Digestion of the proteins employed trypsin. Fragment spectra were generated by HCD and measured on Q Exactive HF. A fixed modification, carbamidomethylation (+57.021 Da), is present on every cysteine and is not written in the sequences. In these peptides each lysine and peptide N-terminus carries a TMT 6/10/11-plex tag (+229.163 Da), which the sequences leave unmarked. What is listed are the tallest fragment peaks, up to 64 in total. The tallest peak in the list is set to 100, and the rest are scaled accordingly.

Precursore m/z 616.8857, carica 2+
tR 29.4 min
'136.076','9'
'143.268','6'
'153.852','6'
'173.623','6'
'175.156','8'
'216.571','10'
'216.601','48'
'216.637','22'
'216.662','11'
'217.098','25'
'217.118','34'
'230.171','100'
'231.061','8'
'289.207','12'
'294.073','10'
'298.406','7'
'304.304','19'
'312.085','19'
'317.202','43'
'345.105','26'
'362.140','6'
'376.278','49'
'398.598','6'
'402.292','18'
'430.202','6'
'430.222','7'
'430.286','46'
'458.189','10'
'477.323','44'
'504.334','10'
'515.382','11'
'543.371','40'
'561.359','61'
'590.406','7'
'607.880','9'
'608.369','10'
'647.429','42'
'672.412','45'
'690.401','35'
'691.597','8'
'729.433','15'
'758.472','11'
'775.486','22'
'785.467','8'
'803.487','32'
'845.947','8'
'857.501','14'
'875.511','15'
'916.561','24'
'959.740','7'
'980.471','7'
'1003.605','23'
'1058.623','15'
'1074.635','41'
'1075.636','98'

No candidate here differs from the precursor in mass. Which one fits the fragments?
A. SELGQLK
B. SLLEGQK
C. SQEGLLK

B, sequence SLLEGQK. Totals of matched b and y ions: 4 for A, 12 for B and 4 for C.

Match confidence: 99%
Assigned peaks: 230.17 -> tag ion, 289.21 -> a1, 317.20 -> b1, 376.28 -> y1, 402.29 -> a2, 430.29 -> b2, 504.33 -> y2, 515.38 -> a3, 543.37 -> b3, 561.36 -> y3, 607.88 -> precursor-18^2+, 608.37 -> precursor-17^2+, 672.41 -> b4, 690.40 -> y4, 729.43 -> b5, 785.47 -> y5-18, 803.49 -> y5, 857.50 -> b6, 916.56 -> y6